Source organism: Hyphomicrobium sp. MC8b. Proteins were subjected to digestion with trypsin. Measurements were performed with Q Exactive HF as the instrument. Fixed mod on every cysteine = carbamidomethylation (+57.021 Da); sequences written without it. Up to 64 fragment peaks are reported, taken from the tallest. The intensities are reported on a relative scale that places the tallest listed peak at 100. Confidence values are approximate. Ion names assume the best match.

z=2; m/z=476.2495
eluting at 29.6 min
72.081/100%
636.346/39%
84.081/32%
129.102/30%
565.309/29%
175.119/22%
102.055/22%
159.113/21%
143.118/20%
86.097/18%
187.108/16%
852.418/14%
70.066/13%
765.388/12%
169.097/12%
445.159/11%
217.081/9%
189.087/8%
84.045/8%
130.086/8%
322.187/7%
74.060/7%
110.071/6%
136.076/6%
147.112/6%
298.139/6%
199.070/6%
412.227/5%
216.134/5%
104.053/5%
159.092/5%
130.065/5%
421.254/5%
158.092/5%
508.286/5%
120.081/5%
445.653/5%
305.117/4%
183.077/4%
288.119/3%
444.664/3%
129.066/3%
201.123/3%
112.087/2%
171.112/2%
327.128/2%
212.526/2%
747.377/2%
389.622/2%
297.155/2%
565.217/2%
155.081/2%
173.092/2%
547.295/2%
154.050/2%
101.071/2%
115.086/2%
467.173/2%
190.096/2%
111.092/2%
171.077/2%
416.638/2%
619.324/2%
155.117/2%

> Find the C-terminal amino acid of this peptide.
The residue is arginine (R).

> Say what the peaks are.
175.12 → y1
322.19 → y2
421.25 → y3
508.29 → y4
565.31 → y5
636.35 → y6
765.39 → y7
852.42 → y8
187.11 → b2
158.09 → y1-NH3
547.30 → y5-H2O
619.32 → y6-NH3
747.38 → y7-H2O
169.10 → b2-H2O
298.14 → b3-H2O
159.11 → a2
101.07 → AG-CO internal
129.07 → AG internal
189.09 → SE-CO internal
199.07 → SE-H2O internal
217.08 → SE internal
288.12 → SEA internal
72.08 → immonium V
84.05 → immonium E-H2O
102.06 → immonium E
112.09 → immonium R-NH3
120.08 → immonium F

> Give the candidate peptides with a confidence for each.
- VSEAGSVFR (0.99)

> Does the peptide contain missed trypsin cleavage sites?
There are none.

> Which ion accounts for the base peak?
The peak at m/z 72.081 comes from immonium V, that is, the immonium ion of valine.

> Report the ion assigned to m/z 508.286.
The annotation at m/z 508.286 is y4, which stands for the last 4 residues (SVFR), charge 1+.

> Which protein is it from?
Bifunctional enzyme NodQ (HYPDE_32503, N0B593, Hyphomicrobium denitrificans), residues 241 to 249.